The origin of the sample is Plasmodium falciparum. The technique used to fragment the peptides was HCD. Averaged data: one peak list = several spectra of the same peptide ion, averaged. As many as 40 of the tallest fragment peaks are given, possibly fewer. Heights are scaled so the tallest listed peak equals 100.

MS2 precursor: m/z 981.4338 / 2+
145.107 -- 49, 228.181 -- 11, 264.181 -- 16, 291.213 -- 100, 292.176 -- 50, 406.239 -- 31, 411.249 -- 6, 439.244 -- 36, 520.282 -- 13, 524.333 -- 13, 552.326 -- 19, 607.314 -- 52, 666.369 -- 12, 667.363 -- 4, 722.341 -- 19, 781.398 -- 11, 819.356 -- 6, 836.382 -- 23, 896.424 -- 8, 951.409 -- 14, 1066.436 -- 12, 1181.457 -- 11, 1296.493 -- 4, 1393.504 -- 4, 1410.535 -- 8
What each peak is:
291.213  y1
607.314  y4
292.176  b1
145.107  cleaved tag
439.244  b2
406.239  y2
836.382  y6
722.341  y5
552.326  b3
264.181  a1
951.409  y7
524.333  a3
520.282  y3
666.369  b4
1066.436  y8
781.398  b5
1181.457  y9
1410.535  y11
896.424  b6
411.249  a2
819.356  y6-NH3
1393.504  y11-NH3
667.363  b4 iso1
1296.493  y10
First choice: (+144.10)-FFLNDDDDNDSNDK(+144.10) [0.99]
Modifications: an iTRAQ 4-plex tag on the N-terminus and an iTRAQ 4-plex tag on K14; Monoisotopic mass: 1960.8530 Da; Matched intensity: 98%; Order taken from the database: none